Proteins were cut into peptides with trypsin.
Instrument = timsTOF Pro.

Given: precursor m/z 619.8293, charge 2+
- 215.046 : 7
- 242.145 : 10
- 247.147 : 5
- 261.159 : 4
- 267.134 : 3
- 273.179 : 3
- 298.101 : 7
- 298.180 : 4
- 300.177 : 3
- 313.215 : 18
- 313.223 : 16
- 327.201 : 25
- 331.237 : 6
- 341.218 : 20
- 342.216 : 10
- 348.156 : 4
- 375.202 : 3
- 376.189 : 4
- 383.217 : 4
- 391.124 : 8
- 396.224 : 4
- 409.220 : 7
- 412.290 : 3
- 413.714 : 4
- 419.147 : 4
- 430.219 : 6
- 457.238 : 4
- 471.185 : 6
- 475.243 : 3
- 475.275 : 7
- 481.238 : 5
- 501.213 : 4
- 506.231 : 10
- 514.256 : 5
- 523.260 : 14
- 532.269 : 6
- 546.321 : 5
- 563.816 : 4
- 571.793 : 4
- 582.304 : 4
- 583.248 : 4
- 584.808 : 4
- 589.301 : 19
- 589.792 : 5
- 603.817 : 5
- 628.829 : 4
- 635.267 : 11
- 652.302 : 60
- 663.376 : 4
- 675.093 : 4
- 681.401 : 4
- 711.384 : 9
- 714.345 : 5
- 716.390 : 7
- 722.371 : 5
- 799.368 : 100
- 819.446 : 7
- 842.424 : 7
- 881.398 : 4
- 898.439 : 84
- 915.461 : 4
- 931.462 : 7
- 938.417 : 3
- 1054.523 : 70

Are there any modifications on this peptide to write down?
Negative.

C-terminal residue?
Arginine, R.

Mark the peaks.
{"y3 +FSR": 409.220, "y4 +N": 523.260, "y5 +E": 652.302, "y6 +F": 799.368, "y7 +V": 898.439, "y9 +GV": 1054.523, "b3 +AIG": 242.145, "b4 +V": 341.218, "b7 +VFE": 716.390, "y4-NH3": 506.231, "y5-NH3": 635.267, "y7-NH3": 881.398, "a4": 313.223}

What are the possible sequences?
AIGVVFENFSR (near certain)

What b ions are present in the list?
b3, b4 and b7.